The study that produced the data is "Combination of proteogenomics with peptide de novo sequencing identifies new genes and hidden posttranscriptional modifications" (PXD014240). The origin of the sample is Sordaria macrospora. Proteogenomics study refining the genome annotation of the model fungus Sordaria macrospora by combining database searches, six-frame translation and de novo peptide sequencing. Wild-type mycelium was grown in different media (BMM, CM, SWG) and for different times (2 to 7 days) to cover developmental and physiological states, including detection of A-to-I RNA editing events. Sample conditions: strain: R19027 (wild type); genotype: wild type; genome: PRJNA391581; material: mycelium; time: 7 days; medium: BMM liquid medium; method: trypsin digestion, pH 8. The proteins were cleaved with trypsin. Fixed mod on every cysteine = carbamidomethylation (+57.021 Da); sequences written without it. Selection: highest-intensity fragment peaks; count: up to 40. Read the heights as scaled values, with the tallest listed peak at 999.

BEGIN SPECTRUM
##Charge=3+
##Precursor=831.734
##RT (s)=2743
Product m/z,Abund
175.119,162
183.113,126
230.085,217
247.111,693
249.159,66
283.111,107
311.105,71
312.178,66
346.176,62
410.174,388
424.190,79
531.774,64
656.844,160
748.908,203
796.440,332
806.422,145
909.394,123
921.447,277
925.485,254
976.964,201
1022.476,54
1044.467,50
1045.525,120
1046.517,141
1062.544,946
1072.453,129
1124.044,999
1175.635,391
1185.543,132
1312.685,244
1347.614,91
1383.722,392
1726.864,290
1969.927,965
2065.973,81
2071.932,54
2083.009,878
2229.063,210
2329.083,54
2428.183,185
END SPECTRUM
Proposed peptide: VM[+15.9949]YLEDDDIAHIHEGSLNIHR
Probability correct: 0.99
Monoisotopic mass: 2492.1754 Da
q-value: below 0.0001
Protein match: glutamine--fructose-6-phosphate transaminase (isomerizing) (SMACR_00314, A0A8S9A5X9)
Residues: 291-311
Measured neutral mass: 2492.180 Da
Residues the ladder does not order: V1-M2, L4-E5, G15-I19
Explained peaks:
y1	175.119
b2-CH4SO	183.113
b2	247.111
internal M[+15.9949]Y-CO	283.111
internal M[+15.9949]Y	311.105
y2	312.178
b3-CH4SO	346.176
b3	410.174
internal M[+15.9949]YL	424.190
y9^2	531.774
y11^2	656.844
y13^2	748.908
y7	796.440
y14^2	806.422
y16^2	921.447
y8	925.485
y17-H2O^2	976.964
y9-NH3	1045.525
y9	1062.544
y19^2	1124.044
y10	1175.635
y11	1312.685
y12	1383.722
y15	1726.864
y19-H2O	2229.063